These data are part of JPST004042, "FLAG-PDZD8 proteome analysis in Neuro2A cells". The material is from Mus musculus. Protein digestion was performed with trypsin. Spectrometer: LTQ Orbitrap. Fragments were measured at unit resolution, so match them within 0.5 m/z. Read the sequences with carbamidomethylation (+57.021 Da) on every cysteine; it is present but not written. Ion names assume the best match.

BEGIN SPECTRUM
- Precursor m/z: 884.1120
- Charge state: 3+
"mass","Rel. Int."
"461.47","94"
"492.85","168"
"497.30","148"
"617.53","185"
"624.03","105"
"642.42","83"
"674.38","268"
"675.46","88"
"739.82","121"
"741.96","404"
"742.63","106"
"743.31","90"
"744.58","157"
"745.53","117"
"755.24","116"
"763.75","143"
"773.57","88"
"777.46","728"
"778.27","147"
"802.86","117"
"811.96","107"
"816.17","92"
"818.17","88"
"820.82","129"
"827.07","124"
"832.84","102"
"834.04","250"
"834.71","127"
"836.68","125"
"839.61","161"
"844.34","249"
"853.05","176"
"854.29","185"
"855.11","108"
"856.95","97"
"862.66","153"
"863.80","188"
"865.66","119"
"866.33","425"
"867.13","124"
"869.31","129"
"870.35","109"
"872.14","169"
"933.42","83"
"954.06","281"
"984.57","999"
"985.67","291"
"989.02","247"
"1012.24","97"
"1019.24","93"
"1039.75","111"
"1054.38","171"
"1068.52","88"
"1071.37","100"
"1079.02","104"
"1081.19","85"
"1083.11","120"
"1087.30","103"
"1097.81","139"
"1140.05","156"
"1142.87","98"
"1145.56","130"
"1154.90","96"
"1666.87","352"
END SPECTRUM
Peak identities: y10^2+ (492.85), y5 (617.53), y6 (674.38), y6 M+1 (675.46), b15^2+ (741.96), y15^2+ (742.63), b16^2+ (777.46), b17^2+ (834.04), y10 (984.57), y10 M+1 (985.67), b21^2+ (989.02), y11 (1097.81), y23^2+ (1142.87), b17 (1666.87)
Ranking: {"VPAVATAEVTVEDAEALPAAAGEPESR": "90%"}
Modifications: none | Mass error: +0.3 ppm | Explained intensity: 39% | Bonds covered: 7 of 26 | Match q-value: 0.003 | Organism: Mus musculus | Measured neutral mass: 2649.314 Da | Order not shown by the fragments: V1-V4, A5-E12, D13-E15, P18-A21, E23-R27